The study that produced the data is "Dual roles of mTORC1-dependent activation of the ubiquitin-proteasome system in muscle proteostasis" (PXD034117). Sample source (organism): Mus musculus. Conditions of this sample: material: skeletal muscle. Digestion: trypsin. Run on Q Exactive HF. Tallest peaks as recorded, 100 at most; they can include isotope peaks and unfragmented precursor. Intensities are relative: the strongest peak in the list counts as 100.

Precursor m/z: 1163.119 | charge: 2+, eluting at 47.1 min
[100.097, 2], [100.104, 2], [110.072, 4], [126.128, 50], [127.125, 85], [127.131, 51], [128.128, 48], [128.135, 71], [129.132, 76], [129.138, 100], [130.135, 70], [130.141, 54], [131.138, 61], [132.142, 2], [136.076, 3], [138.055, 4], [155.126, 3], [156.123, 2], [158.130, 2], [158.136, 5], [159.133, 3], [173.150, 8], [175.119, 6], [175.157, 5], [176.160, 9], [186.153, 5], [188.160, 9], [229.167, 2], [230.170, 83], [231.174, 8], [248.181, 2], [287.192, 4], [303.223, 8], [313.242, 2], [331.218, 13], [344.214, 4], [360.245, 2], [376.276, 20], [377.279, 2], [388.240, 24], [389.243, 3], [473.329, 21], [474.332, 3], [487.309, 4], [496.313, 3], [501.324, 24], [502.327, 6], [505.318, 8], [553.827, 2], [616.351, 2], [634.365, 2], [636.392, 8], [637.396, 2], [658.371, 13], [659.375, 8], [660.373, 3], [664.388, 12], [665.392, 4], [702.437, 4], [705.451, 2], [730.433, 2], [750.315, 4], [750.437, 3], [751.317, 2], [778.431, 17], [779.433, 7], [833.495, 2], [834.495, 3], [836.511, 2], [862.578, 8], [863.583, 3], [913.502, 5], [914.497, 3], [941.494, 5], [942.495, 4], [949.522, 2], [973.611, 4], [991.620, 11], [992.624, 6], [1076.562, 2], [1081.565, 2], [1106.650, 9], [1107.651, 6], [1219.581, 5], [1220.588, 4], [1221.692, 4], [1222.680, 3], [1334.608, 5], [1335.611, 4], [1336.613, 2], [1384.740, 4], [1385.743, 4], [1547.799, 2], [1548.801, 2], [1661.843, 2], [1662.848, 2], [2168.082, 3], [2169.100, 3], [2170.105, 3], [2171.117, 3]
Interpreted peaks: y1 (376.276) | y2 (505.318) | y3 (862.578) | y4 (991.620) | y5 (1106.650) | y7 (1384.740) | y8 (1547.799) | y9 (1661.843) | b1 (331.218) | b2 (388.240) | b3 (501.324) | b4 (664.388) | b5 (778.431) | b6 (941.494) | b8 (1219.581) | b9 (1334.608) | y2-H2O (487.309) | y4-H2O (973.611) | a1 (303.223) | a2 (360.245) | a3 (473.329) | a4 (636.392) | a5 (750.437) | a6 (913.502) | int EK[TMT6plex]E (616.351) | imm. Y (136.076) | whole tag (230.170) | reporter ion (126.128) | reporter ion (127.125) | reporter ion (127.131) | reporter ion (128.128) | reporter ion (128.135) | reporter ion (129.132) | reporter ion (129.138) | reporter ion (130.135) | reporter ion (130.141) | reporter ion (131.138) | reporter ion M+1 (132.142) | whole tag M+1 (231.174) | y1 M+1 (377.279) | b2 M+1 (389.243) | a3 M+1 (474.332) | b3 M+1 (502.327) | a4 M+1 (637.396) | b4 M+1 (665.392) | b5 M+1 (779.433) | y3 M+1 (863.583) | b6 M+1 (942.495) | y4 M+1 (992.624) | y5 M+1 (1107.651) | b8 M+1 (1220.588) | b9 M+1 (1335.611) | b9 M+2 (1336.613) | y7 M+1 (1385.743) | y8 M+1 (1548.801) | y9 M+1 (1662.848)
Sequence: [TMT6plex]-TGLYNYYDDEK[TMT6plex]EK[TMT6plex]
Confidence in the match: 99%
Competing matches: n/a
Modifications: a TMT 6/10/11-plex tag on the N-terminus, a TMT 6/10/11-plex tag on K11 and a TMT 6/10/11-plex tag on K13 | Matched intensity: 87% | Bonds covered: 11 of 12 | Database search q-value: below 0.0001 | Protein match: Serpin H1 (Serpinh1, P19324) | Position in protein: 239-251 | Taxon: Mus musculus